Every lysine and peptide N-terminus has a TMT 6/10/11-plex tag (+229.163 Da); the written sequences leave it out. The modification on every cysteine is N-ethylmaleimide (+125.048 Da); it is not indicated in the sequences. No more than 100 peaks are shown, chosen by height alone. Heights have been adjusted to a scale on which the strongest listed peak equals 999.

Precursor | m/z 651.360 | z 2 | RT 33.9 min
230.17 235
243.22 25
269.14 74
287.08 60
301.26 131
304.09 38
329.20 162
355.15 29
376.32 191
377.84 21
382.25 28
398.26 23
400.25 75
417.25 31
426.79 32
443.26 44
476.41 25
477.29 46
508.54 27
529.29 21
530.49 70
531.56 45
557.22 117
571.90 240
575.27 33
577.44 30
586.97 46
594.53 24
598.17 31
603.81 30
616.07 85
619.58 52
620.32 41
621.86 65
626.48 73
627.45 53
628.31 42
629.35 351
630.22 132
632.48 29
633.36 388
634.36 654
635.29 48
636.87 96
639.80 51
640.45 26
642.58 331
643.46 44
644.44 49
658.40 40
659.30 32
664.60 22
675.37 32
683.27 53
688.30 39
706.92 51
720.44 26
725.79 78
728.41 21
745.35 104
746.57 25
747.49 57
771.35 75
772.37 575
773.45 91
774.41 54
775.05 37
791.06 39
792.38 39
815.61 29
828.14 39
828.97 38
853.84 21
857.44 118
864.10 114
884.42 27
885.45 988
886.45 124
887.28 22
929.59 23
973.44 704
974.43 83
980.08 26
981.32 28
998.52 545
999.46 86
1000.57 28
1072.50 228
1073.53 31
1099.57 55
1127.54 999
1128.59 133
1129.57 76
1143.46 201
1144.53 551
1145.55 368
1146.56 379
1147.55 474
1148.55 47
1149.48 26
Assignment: VCTNIIER (prob. 99%)
Matched intensity: 44%
Backbone bonds with an ion: 7 of 7
Protein's organism: Mus musculus
Stretches of unproven order: none
Interpreted peaks:
  287.08 y2-NH3
  301.26 a1
  304.09 y2
  329.20 b1
  417.25 y3
  529.29 a2
  557.22 b2
  642.58 p-H2O++
  644.44 y5
  658.40 b3
  728.41 y6-NH3
  745.35 y6
  772.37 b4
  773.45 b4 isotope
  857.44 a5
  885.45 b5
  886.45 b5 isotope
  973.44 y7
  974.43 y7 isotope
  998.52 b6
  999.46 b6 isotope
  1099.57 a7
  1127.54 b7
  1128.59 b7 isotope

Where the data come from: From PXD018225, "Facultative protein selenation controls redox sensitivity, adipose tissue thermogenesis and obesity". Derived from Mus musculus. The sample was digested using trypsin. How were the spectra acquired? On LTQ Orbitrap Velos, using CID. Fragments were measured at unit resolution, so match them within 0.5 m/z.